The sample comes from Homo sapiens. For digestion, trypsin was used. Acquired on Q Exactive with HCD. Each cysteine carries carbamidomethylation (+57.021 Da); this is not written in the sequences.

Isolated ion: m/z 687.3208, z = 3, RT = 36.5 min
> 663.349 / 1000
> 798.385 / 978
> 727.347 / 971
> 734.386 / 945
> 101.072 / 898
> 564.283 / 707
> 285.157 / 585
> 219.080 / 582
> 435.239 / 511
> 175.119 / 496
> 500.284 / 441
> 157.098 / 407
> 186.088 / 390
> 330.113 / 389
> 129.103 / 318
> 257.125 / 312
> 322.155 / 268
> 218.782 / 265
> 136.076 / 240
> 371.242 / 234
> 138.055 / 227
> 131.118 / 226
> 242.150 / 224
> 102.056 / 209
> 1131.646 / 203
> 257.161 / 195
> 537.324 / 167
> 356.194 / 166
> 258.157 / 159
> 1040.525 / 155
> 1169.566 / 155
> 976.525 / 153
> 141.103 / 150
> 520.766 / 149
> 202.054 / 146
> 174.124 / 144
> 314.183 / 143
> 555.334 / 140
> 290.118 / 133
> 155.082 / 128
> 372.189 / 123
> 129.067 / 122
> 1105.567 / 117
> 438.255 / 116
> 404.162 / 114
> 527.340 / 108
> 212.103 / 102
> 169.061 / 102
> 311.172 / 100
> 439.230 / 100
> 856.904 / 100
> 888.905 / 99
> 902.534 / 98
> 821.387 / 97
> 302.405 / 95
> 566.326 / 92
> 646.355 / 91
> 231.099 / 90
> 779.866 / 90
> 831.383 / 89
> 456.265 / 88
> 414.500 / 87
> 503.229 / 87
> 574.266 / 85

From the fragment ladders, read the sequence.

The neutral mass of the precursor (m/z 687.3208, 3+) is 2058.941 Da.

y series read C-terminus first; origin at water plus a proton (19.018):
y1 175.119: +156.101 = R
y2 322.155: +147.036 = M(+15.99)
y3 435.239: +113.084 = L/I
y4 564.283: +129.044 = E
y5 727.347: +163.064 = Y
y6 798.385: +71.038 = A
y? 1040.525: +242.140 = possibly E + L/I, or K + N
y? 1169.566: +129.041 = E
Delta mass, final y ion to intact peptide (MH+): 890.38 = a gap (residues unknown)

b series (read from the N-terminus; start 1.007, a proton):
b? 157.098: +156.091 = possibly R, or G + V
b? 285.157: +128.059 = Q
b? 356.194: +71.037 = A
b? 503.229: +147.035 = M(+15.99)
b? 574.266: +71.037 = A

b 574.266 plus y 1169.566 differs from the neutral mass plus two protons by 317.12 = possibly M + W

What the steps support is [156.091 Da]QAM[Oxidation]A[317.12 Da]E[242.140 Da]AYELM[Oxidation]R; they leave the rest open. L stands for leucine or isoleucine, which have the same mass.

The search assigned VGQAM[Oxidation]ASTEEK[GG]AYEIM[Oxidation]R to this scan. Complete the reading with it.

Gap 156.091 -> VG (156.090)
Gap 317.12 -> STE (317.122)
Gap 242.140 -> K[GG] (242.138)
The peptide's calculated mass is 2058.935 Da.

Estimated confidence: almost certain
Marked peaks: 101.072 is imm(Q) | 102.056 is imm(E) | 129.103 is a_2 | 136.076 is imm(Y) | 157.098 is b_2 | 175.119 is y_1 | 257.125 is int. GQA | 257.161 is a_3 | 258.157 is y_2-CH4SO | 285.157 is b_3 | 290.118 is int. AM[Oxidation]A | 322.155 is y_2 | 356.194 is b_4 | 371.242 is y_3-CH4SO | 404.162 is int. GQAM[Oxidation] | 435.239 is y_3 | 439.230 is b_5-CH4SO | 500.284 is y_4-CH4SO | 503.229 is b_5 | 520.766 is y_7²⁺ | 564.283 is y_4 | 574.266 is b_6 | 663.349 is y_5-CH4SO | 727.347 is y_5 | 734.386 is y_6-CH4SO | 798.385 is y_6 | 976.525 is y_7-CH4SO | 1040.525 is y_7 | 1105.567 is y_8-CH4SO | 1169.566 is y_8